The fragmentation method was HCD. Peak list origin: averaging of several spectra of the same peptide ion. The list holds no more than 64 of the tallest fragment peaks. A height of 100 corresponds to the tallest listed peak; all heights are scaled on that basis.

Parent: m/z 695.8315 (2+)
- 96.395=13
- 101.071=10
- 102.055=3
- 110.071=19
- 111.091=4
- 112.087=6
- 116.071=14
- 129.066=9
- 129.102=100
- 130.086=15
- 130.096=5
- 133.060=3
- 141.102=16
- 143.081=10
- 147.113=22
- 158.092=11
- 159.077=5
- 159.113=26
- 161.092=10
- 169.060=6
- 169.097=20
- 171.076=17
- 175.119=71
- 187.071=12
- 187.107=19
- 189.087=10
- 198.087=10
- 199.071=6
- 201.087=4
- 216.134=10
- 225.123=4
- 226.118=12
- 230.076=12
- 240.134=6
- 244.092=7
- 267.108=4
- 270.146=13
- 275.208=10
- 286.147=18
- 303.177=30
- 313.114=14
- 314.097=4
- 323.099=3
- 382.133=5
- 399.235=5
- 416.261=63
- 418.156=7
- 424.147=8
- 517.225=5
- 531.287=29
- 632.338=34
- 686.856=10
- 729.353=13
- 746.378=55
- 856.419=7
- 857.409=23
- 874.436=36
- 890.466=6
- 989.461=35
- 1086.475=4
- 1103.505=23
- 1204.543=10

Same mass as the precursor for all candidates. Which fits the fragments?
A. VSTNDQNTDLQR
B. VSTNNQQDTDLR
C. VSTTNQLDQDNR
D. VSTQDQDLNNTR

A = VSTNDQNTDLQR. A count of matched b and y ions gives 12 for A, 5 for B, 4 for C and 4 for D.

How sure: confident, 99%
Peak labels: 175.119 -> y1 | 416.261 -> y3 | 746.378 -> y6 | 874.436 -> y7 | 989.461 -> y8 | 632.338 -> y5 | 303.177 -> y2 | 531.287 -> y4 | 159.113 -> a2 | 857.409 -> y7-NH3 | 1103.505 -> y9 | 169.097 -> b2-H2O | 187.107 -> b2 | 286.147 -> y2-NH3 | 171.076 -> internal ST-H2O | 729.353 -> y6-NH3 | 270.146 -> b3-H2O | 230.076 -> internal ND | 158.092 -> y1-NH3 | 161.092 -> internal ST-CO | 189.087 -> internal ST | 101.071 -> imm. Q | 1204.543 -> y10 | 856.419 -> y7-H2O | 418.156 -> internal STND | 244.092 -> internal DQ | 112.087 -> imm. R-NH3 | 399.235 -> y3-NH3 | 517.225 -> b5 | 1086.475 -> y9-NH3